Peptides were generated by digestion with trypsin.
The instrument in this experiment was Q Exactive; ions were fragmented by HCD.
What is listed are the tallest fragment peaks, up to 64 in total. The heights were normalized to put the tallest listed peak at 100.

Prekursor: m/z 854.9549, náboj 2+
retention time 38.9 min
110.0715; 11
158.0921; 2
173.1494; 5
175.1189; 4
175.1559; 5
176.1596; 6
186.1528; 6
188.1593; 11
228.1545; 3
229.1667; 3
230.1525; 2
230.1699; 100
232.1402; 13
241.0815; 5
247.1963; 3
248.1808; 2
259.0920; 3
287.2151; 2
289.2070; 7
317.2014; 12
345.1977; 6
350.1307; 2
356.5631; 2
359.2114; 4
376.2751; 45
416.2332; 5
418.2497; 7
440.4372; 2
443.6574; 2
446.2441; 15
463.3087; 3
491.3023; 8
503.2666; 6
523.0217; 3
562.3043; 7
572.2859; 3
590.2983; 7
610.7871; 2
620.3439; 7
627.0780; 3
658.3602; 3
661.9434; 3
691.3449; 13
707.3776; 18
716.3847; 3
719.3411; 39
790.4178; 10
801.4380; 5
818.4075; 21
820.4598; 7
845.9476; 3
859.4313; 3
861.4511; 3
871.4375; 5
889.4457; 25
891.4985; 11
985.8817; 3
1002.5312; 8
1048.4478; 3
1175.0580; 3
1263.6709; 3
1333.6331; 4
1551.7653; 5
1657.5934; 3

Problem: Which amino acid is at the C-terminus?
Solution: Lysine, K.

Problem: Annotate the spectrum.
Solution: 230.17 (intact tag); 376.28 (y1); 719.34 (b5); 889.45 (b7); 818.41 (b6); 707.38 (y4); 446.24 (b2); 691.34 (a5); 317.20 (b1); 891.50 (y6); 790.42 (a6); 1002.53 (b8); 491.30 (y2); 620.34 (y3); 820.46 (y5); 590.30 (b4); 418.25 (a2); 289.21 (a1); 562.30 (a4); 503.27 (b3); 871.44 (b7-H2O); 1333.63 (b11); 1263.67 (y10); 572.29 (b4-H2O); 861.45 (a7); 845.95 (p-H2O^2+)

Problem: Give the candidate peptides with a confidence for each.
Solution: (+229.16)-SEGSEVAISEDK(+229.16) [0.99]